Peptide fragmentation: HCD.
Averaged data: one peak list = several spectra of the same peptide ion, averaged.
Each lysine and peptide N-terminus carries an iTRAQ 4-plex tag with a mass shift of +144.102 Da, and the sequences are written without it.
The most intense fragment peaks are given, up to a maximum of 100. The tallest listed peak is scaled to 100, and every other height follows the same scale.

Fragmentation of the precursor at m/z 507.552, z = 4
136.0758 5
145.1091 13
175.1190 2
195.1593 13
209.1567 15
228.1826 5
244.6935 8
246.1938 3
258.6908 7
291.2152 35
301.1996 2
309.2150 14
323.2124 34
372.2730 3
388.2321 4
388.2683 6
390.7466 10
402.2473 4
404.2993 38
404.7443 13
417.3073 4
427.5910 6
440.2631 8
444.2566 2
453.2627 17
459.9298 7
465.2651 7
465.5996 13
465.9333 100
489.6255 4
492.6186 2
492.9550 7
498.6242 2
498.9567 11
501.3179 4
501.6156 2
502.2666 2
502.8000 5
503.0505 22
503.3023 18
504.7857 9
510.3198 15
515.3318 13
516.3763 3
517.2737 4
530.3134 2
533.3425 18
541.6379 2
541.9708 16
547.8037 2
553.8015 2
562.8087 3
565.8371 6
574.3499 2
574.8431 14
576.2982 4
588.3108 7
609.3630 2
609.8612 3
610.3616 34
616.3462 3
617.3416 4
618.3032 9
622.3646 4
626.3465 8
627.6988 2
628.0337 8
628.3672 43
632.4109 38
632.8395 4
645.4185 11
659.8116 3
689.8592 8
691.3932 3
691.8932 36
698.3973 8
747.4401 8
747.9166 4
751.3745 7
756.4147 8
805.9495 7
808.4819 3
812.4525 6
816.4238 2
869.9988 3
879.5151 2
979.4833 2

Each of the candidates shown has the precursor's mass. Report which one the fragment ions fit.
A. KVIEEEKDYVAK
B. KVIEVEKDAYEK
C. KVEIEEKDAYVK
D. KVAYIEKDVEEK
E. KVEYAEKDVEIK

The answer is E.

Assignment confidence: 99%
What each peak is: y(1) at 291.22 | y(2) at 404.30 | y(3) at 533.34 | y(4) at 632.41 | y(5) at 747.44 | y(6)^2 at 510.32 | y(7)^2 at 574.84 | y(8)^2 at 610.36 | y(9)^2 at 691.89 | y(10)^2 at 756.41 | y(11)^2 at 805.95 | b(1) at 417.31 | b(1)^2 at 209.16 | b(2) at 516.38 | b(2)^2 at 258.69 | b(3) at 645.42 | b(3)^2 at 323.21 | b(4) at 808.48 | b(4)^2 at 404.74 | b(5) at 879.52 | b(5)^2 at 440.26 | b(6)^2 at 504.79 | b(7)^3 at 427.59 | b(8)^2 at 698.40 | b(8)^3 at 465.93 | b(9)^3 at 498.96 | b(10)^2 at 812.45 | b(10)^3 at 541.97 | y(3)-H2O at 515.33 | y(6)-H2O^2 at 501.32 | y(7)-H2O^2 at 565.84 | parent-H2O^4 at 503.05 | int. KD at 388.23 | int. EK at 402.25 | int. EKD at 517.27 | int. AEKD at 588.31 | int. EKDV at 616.35 | imm. Y at 136.08 | tag ion at 145.11 | parent-H2O^4+i at 503.30